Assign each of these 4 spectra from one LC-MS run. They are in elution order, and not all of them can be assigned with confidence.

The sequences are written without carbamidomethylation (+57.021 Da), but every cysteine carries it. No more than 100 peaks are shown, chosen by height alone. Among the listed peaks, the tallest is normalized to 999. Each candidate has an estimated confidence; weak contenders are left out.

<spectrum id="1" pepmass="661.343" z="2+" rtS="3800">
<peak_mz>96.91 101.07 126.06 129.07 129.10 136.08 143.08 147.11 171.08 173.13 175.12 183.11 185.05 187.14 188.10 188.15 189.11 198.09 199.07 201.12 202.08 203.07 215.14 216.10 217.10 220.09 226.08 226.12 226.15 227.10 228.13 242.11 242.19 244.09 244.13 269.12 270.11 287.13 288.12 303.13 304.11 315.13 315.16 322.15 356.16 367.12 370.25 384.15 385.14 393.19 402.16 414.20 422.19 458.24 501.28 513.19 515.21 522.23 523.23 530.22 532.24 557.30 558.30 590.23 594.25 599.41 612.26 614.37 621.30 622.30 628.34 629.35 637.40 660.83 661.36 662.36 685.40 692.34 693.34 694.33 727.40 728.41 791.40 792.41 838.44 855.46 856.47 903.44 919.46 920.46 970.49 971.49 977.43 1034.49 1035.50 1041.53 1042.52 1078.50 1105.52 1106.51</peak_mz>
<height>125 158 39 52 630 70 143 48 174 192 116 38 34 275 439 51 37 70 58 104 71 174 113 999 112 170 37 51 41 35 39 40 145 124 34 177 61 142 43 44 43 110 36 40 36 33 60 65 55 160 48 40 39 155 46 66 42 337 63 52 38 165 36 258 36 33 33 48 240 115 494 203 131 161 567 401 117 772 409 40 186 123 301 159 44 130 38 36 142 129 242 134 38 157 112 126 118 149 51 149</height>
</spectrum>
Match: LKQMLASQTTNS
Certainty: very likely
Explained intensity: 8% | Observed mass: 1320.671 Da
Peak identities:
y2 220.09
y4 422.19
b2 242.19
b3 370.25
b4 501.28
b5 614.37
b6 685.40
y2-H2O 202.08
y2-NH3 203.07
y3-H2O 303.13
y3-NH3 304.11
y5-H2O 532.24
imm Q 101.07
Further peaks fit a co-eluting peptide: NTADQVAVEAM(+15.99)R, charge 2, m/z 660.81; its peaks: y1 175.12, b2 216.10, b3 287.13, y2 322.15, y3 393.19, b4 402.16, y4 522.23, b5 530.22, y5 621.30, y6 692.34, y7 791.40, y8 919.46, y9 1034.49

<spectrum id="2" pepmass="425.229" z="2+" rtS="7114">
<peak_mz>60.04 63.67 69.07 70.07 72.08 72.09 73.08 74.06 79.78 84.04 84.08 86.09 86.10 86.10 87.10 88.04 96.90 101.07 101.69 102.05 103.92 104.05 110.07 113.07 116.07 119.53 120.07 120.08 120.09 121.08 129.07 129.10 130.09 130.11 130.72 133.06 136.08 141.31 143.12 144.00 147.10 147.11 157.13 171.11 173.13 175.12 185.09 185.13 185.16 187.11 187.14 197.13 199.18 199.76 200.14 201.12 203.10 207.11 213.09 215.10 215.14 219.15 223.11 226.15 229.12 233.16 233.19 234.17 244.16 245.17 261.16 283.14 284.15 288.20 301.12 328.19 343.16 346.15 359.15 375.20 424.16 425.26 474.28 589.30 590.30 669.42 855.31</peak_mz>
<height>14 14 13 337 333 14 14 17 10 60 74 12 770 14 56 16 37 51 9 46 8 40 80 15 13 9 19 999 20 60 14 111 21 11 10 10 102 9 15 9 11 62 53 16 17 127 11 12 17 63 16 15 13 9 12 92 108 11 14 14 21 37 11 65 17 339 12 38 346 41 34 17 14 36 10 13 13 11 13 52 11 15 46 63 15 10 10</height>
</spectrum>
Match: FLDVMPK
Certainty: likely
Observed mass: 848.443 Da
Peak identities:
y1 147.11
y2 244.16
y3 375.20
y4 474.28
y5 589.30
b2 261.16
y1-H2O 129.10
y1-NH3 130.09
y2-H2O 226.15
a2 233.16
internal DV-CO 187.11
internal LD-CO 201.12
internal DV 215.10
internal LD 229.12
internal LDV 328.19
imm P 70.07
imm V 72.08
imm K-NH3 84.08
imm L/I 86.10
imm D 88.04
imm M 104.05
imm F 120.08
imm V 13C 73.08
imm L/I 13C 87.10
imm F 13C 121.08
y1-H2O 13C 130.11
a2 13C 234.17
y2 13C 245.17
y5 13C 590.30

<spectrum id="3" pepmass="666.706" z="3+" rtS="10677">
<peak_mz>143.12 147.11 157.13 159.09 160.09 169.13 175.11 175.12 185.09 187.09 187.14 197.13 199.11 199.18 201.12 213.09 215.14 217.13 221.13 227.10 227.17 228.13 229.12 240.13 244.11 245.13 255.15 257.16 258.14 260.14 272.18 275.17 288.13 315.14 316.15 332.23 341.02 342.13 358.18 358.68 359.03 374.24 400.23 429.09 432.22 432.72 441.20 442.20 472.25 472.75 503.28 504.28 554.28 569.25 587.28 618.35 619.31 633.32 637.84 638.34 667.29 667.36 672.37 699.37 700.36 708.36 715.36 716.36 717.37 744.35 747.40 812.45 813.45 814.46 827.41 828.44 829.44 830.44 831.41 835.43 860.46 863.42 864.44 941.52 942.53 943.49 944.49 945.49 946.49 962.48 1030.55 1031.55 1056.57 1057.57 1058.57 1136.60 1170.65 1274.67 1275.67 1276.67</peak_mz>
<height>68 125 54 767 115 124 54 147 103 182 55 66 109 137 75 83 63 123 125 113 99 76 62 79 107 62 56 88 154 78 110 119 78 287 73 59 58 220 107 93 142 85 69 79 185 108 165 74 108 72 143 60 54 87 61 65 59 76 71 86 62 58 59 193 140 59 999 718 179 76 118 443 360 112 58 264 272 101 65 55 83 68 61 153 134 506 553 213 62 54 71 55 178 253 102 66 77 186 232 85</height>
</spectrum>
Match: no peptide assigned
Observed mass: 1997.096 Da

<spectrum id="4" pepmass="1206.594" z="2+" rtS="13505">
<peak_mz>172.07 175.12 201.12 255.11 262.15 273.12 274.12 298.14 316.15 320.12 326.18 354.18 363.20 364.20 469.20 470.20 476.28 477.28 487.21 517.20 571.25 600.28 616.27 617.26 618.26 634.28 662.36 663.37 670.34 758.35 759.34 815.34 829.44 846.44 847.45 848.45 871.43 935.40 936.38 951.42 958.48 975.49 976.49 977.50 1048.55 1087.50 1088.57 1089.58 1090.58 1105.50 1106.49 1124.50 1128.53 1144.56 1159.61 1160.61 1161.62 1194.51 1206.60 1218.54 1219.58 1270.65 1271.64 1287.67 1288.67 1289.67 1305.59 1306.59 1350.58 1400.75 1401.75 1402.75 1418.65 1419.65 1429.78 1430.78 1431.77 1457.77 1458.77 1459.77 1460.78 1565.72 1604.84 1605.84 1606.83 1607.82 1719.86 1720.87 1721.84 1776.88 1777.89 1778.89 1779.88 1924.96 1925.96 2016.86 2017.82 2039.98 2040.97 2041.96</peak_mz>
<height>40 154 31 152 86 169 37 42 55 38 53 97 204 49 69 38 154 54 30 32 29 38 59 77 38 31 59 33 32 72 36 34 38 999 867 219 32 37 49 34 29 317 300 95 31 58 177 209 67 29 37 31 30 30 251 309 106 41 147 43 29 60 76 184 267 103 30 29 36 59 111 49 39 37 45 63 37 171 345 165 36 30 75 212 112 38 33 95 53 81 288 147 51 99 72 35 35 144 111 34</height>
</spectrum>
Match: not identified
Observed mass: 2411.173 Da

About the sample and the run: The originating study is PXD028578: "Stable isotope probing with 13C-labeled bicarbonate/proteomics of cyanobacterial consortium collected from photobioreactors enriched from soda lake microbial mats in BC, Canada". Cell pellets lysed in SDT buffer with bead beating and heating; FASP tryptic digestion; nanoLC on 50 cm PepMap C18 column, 260 min gradient, Q Exactive Plus Orbitrap; 13C/12C of peptides by Calis-p. Conditions of this sample: organism: cyanobacterial consortium (Candidatus Phormidium alkaliphilum with heterotrophic bacteria); material: cell pellet; treatment: 13C-bicarbonate (2% 13C); setting: stirred photobioreactor, 16:8 h light:dark. Digestion enzyme: trypsin. These are HCD spectra.